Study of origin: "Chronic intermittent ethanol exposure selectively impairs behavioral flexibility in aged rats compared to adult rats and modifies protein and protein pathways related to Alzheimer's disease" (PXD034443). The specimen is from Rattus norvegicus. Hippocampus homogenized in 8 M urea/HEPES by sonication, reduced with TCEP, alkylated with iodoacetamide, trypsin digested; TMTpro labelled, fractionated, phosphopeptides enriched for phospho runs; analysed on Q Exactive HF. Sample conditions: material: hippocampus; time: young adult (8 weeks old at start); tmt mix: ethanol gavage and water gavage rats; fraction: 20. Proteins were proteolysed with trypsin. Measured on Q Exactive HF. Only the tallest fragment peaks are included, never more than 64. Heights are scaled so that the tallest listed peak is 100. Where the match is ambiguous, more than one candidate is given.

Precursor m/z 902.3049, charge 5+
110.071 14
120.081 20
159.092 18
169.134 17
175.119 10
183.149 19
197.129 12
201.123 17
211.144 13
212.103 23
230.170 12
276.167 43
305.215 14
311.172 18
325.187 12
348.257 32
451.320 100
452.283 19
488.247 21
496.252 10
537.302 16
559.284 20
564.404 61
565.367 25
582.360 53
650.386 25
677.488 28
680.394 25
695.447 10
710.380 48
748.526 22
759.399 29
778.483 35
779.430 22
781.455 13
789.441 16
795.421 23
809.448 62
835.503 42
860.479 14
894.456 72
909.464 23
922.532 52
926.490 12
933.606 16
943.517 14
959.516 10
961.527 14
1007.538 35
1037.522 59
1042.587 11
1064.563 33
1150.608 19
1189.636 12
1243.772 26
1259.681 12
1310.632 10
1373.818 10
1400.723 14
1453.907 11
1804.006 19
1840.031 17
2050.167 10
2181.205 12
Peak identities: 110.071: imm. H, 120.081: imm. F, 305.215: tag ion, 325.187: internal PLN, 451.320: y1+, 582.360: y2+, 710.380: b4+, 778.483: y4+, 781.455: a5+, 809.448: b5+, 835.503: y5+, 922.532: b6+, 1373.818: y10+, 1840.031: b15+, 2050.167: b17+, 2181.205: b18+
Match: (tmtpro)-NSFGVIPSTPLAIHTPLMPNQSIDVSLPLNTLGPVMK(tmtpro)
Confidence: probable, 90%
Runners-up: none
Modifications: a TMTpro tag on the N-terminus and a TMTpro tag on K37
Theoretical neutral mass: 4506.4879 Da
Precursor mass error: +0.0 ppm
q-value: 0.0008
From protein: AP-2 complex subunit beta (Ap2b1, P62944)
Position in protein: 760-796